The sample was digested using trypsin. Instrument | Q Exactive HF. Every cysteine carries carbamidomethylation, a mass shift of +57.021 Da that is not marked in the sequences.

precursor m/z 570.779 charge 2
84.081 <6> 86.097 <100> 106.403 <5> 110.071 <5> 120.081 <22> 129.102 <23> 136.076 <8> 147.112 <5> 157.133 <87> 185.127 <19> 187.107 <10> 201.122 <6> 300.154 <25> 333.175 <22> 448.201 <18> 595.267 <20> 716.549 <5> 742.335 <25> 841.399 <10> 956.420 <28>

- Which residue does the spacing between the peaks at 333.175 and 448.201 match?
  The step is 115.026; aspartate (D) has residue mass 115.027 and matches it.

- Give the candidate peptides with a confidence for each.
  AIDVFFDGEK [90%]

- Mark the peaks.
  imm K-NH3 at 84.081; imm L/I at 86.097; imm F at 120.081; y1-H2O at 129.102; y1 at 147.112; a2 at 157.133; b2 at 185.127; b3 at 300.154; y3 at 333.175; y4 at 448.201; y5 at 595.267; y6 at 742.335; y7 at 841.399; y8 at 956.420

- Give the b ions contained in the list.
  b2 and b3.

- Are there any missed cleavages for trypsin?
  None were missed.

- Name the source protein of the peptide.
  pyridoxal kinase (IGS65_008065, A0AAX1K207), residues 182 to 191.

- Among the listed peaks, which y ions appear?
  y1, y3, y4, y5, y6, y7 and y8.